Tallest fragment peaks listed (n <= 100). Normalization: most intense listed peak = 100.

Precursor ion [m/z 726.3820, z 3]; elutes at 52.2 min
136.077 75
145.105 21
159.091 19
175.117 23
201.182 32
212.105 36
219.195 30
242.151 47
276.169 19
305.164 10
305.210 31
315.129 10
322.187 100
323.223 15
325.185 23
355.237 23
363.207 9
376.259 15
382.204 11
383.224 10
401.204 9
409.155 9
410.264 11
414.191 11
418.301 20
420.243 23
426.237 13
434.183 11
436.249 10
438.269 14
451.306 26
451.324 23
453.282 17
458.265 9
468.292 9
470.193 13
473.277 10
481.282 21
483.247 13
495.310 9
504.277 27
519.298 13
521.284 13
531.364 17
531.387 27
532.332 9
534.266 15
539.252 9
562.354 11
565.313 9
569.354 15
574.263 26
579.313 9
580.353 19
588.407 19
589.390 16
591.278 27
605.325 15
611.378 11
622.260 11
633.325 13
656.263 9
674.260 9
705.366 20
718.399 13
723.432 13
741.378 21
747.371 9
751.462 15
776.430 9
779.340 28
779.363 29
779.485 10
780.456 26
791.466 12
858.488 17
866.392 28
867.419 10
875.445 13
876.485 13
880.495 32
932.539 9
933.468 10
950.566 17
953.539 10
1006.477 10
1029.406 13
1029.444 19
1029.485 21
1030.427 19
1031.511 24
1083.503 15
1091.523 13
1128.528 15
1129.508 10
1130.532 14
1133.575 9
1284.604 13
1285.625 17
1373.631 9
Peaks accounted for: {"y2+": 322.19, "imm Y": 136.08, "b2+": 242.15, "y8+": 866.39, "y7+": 779.34, "y5+": 591.28, "b7+": 780.46, "y5-NH3+": 574.26, "y1+": 175.12, "b3+": 355.24, "internal PNI": 325.19, "y9+": 1029.44, "b9+": 950.57, "y10+": 1128.53, "y4+": 534.27, "y12+": 1284.60, "internal LTPN": 426.24, "y2-NH3+": 305.16, "b9-H2O+": 932.54, "y14-H2O++": 747.37}
Putative IDs: {"IQLLTPNIGVVYSGMGPDFR": "firm"}
Theoretical neutral mass: 2176.1351 Da; Error: -5.0 ppm; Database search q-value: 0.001; Order not shown by the fragments: I1-Q2, L4-N7, G14-M15, P17-D18

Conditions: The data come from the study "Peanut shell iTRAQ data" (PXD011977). The sample was sourced from Arachis hypogaea. The sample: run type: fraction series; material: shell; extract: high-pH reversed-phase peptide fraction; itraq channels: mixed treatment conditions. For digestion, trypsin was used. These spectra were measured on TripleTOF 5600.